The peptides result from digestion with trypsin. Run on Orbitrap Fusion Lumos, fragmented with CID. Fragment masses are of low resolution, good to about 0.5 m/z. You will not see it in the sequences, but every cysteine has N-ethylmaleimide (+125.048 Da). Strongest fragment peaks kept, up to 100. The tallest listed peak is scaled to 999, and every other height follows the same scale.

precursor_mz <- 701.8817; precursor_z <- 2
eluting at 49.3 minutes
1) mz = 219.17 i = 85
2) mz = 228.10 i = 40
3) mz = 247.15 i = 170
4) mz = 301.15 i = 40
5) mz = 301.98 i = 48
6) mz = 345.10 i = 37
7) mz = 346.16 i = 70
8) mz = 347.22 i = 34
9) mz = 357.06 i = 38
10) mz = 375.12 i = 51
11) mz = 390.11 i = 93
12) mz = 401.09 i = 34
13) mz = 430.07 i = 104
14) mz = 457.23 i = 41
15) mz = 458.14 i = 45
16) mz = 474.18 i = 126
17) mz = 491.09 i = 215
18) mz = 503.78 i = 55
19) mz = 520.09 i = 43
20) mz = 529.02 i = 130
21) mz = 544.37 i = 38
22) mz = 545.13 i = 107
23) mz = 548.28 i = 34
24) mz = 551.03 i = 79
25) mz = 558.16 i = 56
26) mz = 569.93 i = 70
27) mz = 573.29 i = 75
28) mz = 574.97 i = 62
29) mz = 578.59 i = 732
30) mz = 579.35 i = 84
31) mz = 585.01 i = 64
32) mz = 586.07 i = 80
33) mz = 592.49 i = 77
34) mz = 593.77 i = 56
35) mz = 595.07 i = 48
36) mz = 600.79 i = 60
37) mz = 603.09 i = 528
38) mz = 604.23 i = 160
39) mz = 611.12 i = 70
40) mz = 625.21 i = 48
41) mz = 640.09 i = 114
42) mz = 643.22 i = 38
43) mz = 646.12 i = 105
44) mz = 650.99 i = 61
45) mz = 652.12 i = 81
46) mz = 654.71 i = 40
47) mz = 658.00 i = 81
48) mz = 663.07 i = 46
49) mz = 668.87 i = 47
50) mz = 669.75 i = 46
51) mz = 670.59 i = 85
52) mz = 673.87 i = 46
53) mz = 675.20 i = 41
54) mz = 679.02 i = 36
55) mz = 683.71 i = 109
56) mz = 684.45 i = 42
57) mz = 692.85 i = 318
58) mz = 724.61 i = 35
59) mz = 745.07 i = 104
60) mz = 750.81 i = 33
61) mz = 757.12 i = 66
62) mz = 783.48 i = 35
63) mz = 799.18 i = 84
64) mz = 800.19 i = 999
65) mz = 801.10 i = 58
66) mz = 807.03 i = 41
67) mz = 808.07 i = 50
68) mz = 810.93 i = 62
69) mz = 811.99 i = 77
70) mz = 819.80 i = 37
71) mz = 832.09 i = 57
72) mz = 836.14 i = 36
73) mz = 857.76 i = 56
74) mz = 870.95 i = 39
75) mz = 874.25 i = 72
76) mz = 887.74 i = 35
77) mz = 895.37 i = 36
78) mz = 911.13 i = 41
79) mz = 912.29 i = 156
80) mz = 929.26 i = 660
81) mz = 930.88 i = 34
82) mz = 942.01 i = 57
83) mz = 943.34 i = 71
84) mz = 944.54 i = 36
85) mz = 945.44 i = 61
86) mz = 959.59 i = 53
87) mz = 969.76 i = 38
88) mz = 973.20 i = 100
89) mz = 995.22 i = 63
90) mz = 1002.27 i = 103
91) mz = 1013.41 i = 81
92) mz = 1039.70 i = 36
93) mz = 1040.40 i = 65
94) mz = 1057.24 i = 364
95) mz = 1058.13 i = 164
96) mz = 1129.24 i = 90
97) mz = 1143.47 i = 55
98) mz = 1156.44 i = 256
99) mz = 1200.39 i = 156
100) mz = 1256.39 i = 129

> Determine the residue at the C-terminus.
Lysine (K)

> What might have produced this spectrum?
VFVQEPVLTNEK
Confidence: near certain

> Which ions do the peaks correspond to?
m/z 247.15: b_2
m/z 346.16: b_3
m/z 390.11: y_3
m/z 474.18: b_4
m/z 491.09: y_4
m/z 529.02: y_9^2
m/z 578.59: y_10^2
m/z 603.09: b_5
m/z 652.12: y_11^2
m/z 692.85: precursor-H2O^2
m/z 799.18: b_7
m/z 800.19: y_7
m/z 801.10: y_7 iso1
m/z 895.37: b_8-NH3
m/z 912.29: b_8
m/z 929.26: y_8
m/z 1013.41: b_9
m/z 1040.40: y_9-NH3
m/z 1057.24: y_9
m/z 1058.13: y_9 iso1
m/z 1156.44: y_10
m/z 1256.39: b_11

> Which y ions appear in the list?
y3, y4, y7, y8, y9, y10 and y11.

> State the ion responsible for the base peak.
The ion y_7 accounts for m/z 800.19: the last 7 residues (PVLTNEK), charge 1+.